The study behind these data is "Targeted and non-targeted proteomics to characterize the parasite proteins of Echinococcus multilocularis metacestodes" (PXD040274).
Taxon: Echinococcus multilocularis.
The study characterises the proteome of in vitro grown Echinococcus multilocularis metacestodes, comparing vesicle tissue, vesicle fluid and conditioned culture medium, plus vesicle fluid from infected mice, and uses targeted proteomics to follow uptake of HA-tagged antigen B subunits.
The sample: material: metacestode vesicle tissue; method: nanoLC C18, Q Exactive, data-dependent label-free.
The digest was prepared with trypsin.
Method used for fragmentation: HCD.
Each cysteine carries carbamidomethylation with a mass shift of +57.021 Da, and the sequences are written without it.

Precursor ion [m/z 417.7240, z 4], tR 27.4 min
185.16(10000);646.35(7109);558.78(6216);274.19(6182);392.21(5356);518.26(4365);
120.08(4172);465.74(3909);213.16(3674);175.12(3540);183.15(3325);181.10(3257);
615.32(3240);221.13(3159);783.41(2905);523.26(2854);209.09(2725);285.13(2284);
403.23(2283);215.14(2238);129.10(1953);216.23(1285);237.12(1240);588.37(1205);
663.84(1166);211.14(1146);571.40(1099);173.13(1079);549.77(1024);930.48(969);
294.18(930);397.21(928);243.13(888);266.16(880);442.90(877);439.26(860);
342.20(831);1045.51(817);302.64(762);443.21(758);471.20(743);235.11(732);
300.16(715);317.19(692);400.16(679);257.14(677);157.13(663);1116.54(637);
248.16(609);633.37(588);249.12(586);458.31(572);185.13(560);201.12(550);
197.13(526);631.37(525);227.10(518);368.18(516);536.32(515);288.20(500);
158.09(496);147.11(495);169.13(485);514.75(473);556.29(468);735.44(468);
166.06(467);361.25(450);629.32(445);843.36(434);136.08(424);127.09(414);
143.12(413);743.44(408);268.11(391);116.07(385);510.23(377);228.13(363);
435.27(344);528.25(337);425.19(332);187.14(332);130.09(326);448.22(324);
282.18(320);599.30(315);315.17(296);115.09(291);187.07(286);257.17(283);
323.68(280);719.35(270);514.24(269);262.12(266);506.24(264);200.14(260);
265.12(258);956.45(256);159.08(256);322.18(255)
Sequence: VIEPLADFHKDEVR
Reliability: 99%
Modifications: none | Chemical formula: C75H118N20O23 | Theoretical neutral mass: 1666.8679 Da | Explained intensity: 74% | Protein: GMP synthase (glutamine-hydrolyzing) (EmuJ_001198000, A0A068XUU5) | Measured neutral mass: 1666.867 Da | Residues whose order the peaks leave open: V1-I2
Fragment ions:
m/z 185.16: a2+
m/z 646.35: y5+
m/z 558.78: y9++
m/z 274.19: y2+
m/z 392.21: y6++
m/z 518.26: y4+
m/z 120.08: imm F
m/z 465.74: y7++
m/z 213.16: b2+
m/z 175.12: y1+
m/z 183.15: internal PL-CO
m/z 615.32: y10++
m/z 783.41: y6+
m/z 523.26: y8++
m/z 209.09: internal EP-H2O
m/z 285.13: internal FH
m/z 403.23: y3+
m/z 215.14: internal IE-CO
m/z 663.84: y11++
m/z 211.14: internal PL
m/z 549.77: y9-H2O++
m/z 930.48: y7+
m/z 397.21: internal PLAD
m/z 243.13: internal IE
m/z 266.16: internal HK
m/z 442.90: y11+++
m/z 439.26: b4+
m/z 342.20: b3+
m/z 1045.51: y8+
m/z 471.20: internal ADFH
m/z 300.16: internal LAD
m/z 400.16: internal DFH
m/z 257.14: internal FH-CO
m/z 157.13: internal LA-CO
m/z 1116.54: y9+
m/z 185.13: internal LA
m/z 227.10: internal EP
m/z 158.09: y1-NH3+
m/z 514.75: y8-NH3++
m/z 629.32: y5-NH3+
m/z 510.23: internal HKDE
m/z 528.25: internal DFHK
m/z 282.18: internal PLA
m/z 315.17: y5-NH3++
m/z 187.07: internal AD
m/z 323.68: y5++
m/z 159.08: internal AD-CO